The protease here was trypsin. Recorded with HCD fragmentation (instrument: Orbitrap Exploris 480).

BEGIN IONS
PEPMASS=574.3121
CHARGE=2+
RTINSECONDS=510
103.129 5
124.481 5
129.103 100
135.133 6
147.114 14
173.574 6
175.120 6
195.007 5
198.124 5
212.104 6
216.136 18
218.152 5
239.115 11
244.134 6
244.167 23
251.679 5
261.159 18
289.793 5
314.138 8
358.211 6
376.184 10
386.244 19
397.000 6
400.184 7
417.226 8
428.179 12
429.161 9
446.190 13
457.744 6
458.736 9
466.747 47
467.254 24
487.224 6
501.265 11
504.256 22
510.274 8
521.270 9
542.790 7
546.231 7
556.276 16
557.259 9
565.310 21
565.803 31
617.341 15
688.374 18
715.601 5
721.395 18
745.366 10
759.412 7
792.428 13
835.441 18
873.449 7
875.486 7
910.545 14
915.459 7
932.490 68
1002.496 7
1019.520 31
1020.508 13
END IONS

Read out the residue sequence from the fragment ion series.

Precursor m/z = 574.3121, charge = 2+, neutral mass = 1146.610 Da.

The y series is read from the C-terminus and starts from water plus a proton (19.018):
y1 147.114: +128.096 = K
y2 244.167: +97.053 = P
y3 358.211: +114.044 = N
y4 521.270: +163.059 = Y
y6 721.395: +200.125 = a gap that fits L/I + S, or T + V (order open)
y7 835.441: +114.046 = N
y8 932.490: +97.049 = P
y9 1019.520: +87.030 = S
Remainder from the last y ion to MH+: 128.10 = K

These singly charged ions give only part of the sequence: KSPN(200.125 Da)YNPK.

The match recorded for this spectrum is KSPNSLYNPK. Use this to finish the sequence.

200.125 = SL (calculated 200.116)
The peptide's calculated mass is 1146.603 Da.

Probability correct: 99%
What each peak is: y1-H2O = 129.103 | y1 = 147.114 | b2-H2O = 198.124 | internal-PN = 212.104 | b2 = 216.136 | y2 = 244.167 | y3 = 358.211 | y8-H2O(2+) = 457.744 | y8(2+) = 466.747 | b9(2+) = 501.265 | y4-NH3 = 504.256 | y4 = 521.270 | parent-H2O(2+) = 565.310 | parent-NH3(2+) = 565.803 | y5-NH3 = 617.341 | y6 = 721.395 | y7 = 835.441 | y8-NH3 = 915.459 | y8 = 932.490 | y9-NH3 = 1002.496 | y9 = 1019.520